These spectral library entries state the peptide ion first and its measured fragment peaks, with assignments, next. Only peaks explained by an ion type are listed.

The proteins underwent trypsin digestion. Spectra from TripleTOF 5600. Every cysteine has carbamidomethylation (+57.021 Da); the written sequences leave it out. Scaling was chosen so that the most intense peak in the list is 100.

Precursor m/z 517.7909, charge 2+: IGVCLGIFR
133.0426 2 C(cam) immonium
143.1175 1 a2
157.0968 1 internal-GV
171.1121 6 b2
175.1181 4 y1
242.1857 2 a3
246.1243 6 internal-CL-CO
260.1048 7 internal-VC
270.1817 7 b3
274.1217 4 internal-CL
305.1598 5 y2-NH3
317.1272 7 internal-GVC
322.1860 8 y2
331.1445 6 internal-CLG
383.2090 5 y6++
402.2151 4 a4
430.2096 9 b4
432.7394 6 y7++
435.2717 4 y3
444.2266 2 internal-CLGI
461.2546 1 y8++
475.2642 3 y4-NH3
492.2909 60 y4
515.2999 4 a5
543.2966 4 b5
588.3489 2 y5-NH3
600.3195 2 b6
605.3751 48 y5
713.3964 2 b7
748.3723 2 y6-NH3
765.4065 100 y6
864.4787 18 y7
904.4598 2 y8-NH3
921.4967 87 y8
Certainty: 99%